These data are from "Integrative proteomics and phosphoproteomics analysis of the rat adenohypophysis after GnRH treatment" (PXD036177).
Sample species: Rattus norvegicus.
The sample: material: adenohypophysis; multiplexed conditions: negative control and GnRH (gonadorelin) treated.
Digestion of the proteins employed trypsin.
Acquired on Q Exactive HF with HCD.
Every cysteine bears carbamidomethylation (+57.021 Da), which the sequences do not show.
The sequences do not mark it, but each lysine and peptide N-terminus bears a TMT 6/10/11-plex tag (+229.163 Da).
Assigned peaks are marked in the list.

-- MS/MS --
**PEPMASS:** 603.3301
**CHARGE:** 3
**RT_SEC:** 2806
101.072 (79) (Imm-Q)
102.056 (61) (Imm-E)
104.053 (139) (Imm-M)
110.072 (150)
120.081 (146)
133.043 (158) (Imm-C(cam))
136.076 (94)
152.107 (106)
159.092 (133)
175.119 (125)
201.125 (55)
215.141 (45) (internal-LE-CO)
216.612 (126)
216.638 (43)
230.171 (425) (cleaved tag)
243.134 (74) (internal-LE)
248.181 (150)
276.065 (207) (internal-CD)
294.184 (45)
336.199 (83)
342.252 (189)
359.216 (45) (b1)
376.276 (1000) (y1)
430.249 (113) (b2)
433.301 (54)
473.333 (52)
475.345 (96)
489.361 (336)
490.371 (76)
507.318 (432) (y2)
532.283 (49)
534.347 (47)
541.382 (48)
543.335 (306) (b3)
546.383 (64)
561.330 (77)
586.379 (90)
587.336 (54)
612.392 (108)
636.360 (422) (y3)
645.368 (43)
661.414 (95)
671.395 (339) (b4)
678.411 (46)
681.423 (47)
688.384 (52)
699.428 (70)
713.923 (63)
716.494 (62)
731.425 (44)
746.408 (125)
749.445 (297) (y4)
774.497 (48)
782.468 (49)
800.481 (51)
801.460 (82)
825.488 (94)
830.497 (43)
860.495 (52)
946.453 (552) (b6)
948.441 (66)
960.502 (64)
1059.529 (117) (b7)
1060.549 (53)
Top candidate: EALQCDILEMK (secure)
Modifications: only the fixed ones; Molecular formula: C72[13C]8H136N16[15N]2O24S2; Theoretical neutral mass: 1806.9625 Da; Mass error: +3.3 ppm; Backbone bonds with an ion: 9 of 10; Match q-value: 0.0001; From protein: GRIP and coiled-coil domain-containing protein 2 (Gcc2, D3ZZL9); Taxon: Rattus norvegicus; Stretches of unproven order: C5-D6